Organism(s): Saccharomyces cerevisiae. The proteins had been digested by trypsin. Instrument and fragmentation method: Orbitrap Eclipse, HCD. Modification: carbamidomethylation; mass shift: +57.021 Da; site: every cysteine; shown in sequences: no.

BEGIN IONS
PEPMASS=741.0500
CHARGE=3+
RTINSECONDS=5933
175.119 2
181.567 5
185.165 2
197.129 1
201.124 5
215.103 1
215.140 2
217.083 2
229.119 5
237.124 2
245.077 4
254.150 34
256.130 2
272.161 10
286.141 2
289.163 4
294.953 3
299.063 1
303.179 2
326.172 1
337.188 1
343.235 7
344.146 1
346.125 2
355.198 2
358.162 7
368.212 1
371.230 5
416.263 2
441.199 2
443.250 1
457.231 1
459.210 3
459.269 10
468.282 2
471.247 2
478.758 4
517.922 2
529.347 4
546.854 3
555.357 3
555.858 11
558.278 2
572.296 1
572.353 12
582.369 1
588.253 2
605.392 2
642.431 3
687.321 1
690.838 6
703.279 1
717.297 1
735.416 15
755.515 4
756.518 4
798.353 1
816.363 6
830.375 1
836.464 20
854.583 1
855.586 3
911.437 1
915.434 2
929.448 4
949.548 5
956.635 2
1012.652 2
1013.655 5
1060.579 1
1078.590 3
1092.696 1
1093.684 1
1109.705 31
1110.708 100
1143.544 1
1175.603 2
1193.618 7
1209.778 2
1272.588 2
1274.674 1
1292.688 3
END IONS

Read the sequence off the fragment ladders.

In neutral form, the 3+ precursor at m/z 741.0500 has a mass of 2220.128 Da.

Reading the y ions from the C-terminus, with water plus a proton (19.018) as the start:
y1 175.119: +156.101 = R
y2 289.163: +114.044 = N
y 459.269: +170.106 = a gap (could be A + V, or G + L/I, in either order)
y 572.353: +113.084 = L/I
y 735.416: +163.063 = Y
y 836.464: +101.048 = T
y 949.548: +113.084 = L/I
y 1078.590: +129.042 = E
y 1193.618: +115.028 = D
y 1292.688: +99.070 = V
Beyond the last y ion, up to the whole peptide (MH+): 928.45 = a gap (residues unknown)

b series, read from the N-terminus, beginning at a proton (1.007):
b2 229.119: +228.112 = a gap (could be D + L/I, or E + V, or M + P, in either order)
b3 358.162: +129.043 = E
b4 471.247: +113.085 = L/I
b5 572.296: +101.049 = T
b6 687.321: +115.025 = D
b7 816.363: +129.042 = E
b8 929.448: +113.085 = L/I
b10 1143.544: +214.096 = a gap (could be D + V, in either order)
b11 1272.588: +129.044 = E

These singly charged ions give only part of the sequence: <228.112>ELTDELVDELTYL<170.106>NR. Leu and Ile weigh the same, so both are written L.

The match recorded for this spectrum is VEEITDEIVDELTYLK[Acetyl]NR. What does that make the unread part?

Gap 228.112 -> VE (228.111)
Gap 170.106 -> K[Acetyl] (170.106)
Whole peptide: calculated 2220.116 Da, measured 2220.128.

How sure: 99%
Explained peaks:
| m/z | ion |
|---|---|
| 175.119 | y_1 |
| 289.163 | y_2 |
| 459.269 | y_3 |
| 572.353 | y_4 |
| 735.416 | y_5 |
| 368.212 | y_5²⁺ |
| 836.464 | y_6 |
| 949.548 | y_7 |
| 1078.590 | y_8 |
| 1193.618 | y_9 |
| 1292.688 | y_10 |
| 229.119 | b_2 |
| 358.162 | b_3 |
| 471.247 | b_4 |
| 572.296 | b_5 |
| 687.321 | b_6 |
| 816.363 | b_7 |
| 929.448 | b_8 |
| 1143.544 | b_10 |
| 1272.588 | b_11 |
| 1060.579 | y_8-H2O |
| 1175.603 | y_9-H2O |
| 1274.674 | y_10-H2O |
| 798.353 | b_7-H2O |
| 911.437 | b_8-H2O |
| 201.124 | a_2 |
| 443.250 | a_4 |
| 344.146 | int(VDE) |
| 346.125 | int(TDE) |
| 457.231 | int(DEIV) |
| 459.210 | int(EITD) |